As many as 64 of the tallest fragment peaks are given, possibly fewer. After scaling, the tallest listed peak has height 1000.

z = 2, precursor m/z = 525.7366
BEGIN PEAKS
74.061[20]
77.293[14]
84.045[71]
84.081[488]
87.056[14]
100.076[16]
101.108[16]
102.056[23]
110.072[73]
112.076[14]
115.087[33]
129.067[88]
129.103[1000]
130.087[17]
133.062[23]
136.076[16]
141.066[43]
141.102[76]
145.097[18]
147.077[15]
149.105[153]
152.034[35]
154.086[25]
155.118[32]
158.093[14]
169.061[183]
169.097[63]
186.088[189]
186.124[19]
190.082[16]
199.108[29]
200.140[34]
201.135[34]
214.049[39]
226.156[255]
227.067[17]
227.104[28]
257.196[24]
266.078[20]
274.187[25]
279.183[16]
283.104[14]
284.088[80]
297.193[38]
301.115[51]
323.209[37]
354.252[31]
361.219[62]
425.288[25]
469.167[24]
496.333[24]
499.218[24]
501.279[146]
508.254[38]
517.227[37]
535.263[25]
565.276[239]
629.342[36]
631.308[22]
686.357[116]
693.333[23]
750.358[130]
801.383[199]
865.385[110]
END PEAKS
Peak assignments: 274.187 = y2+; 361.219 = y3+; 508.254 = y4+; 565.276 = y5+; 693.333 = y6+; 750.358 = y7+; 865.385 = y8+; 186.088 = b2+; 301.115 = b3+; 100.076 = y1-H2O+; 501.279 = y5-CH4SO+; 686.357 = y7-CH4SO+; 801.383 = y8-CH4SO+; 169.061 = b2-NH3+; 283.104 = b3-H2O+; 284.088 = b3-NH3+; 469.167 = b5-NH3+; 158.093 = a2+; 517.227 = precursor-NH3++; 84.045 = imm(Q-NH3)
Best match: GQDGQGM[Oxidation]SRV
Assignment confidence: 99%
Formula: C39H67N15O17S; Calculated monoisotopic mass: 1049.4560 Da; Precursor error: +2.5 ppm; Intensity explained: 36%; Bond coverage: 7 of 9; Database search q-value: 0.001; Protein's organism: Homo sapiens; Measured neutral mass: 1049.459 Da; Order taken from the database: G1-Q2, R9-V10

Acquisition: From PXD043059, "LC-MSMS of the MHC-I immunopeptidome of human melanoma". The material is from Homo sapiens. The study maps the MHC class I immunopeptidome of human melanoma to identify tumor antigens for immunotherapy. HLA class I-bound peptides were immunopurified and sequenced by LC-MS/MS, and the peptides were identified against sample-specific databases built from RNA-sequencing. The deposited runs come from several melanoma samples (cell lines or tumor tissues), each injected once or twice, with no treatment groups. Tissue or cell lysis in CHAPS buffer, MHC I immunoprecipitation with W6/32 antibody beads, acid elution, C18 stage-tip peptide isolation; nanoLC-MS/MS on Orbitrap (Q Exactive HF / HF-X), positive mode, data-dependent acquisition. Conditions of this sample: extract: MHC class I immunoprecipitated peptides. Digestion: none; peptides measured without protease treatment.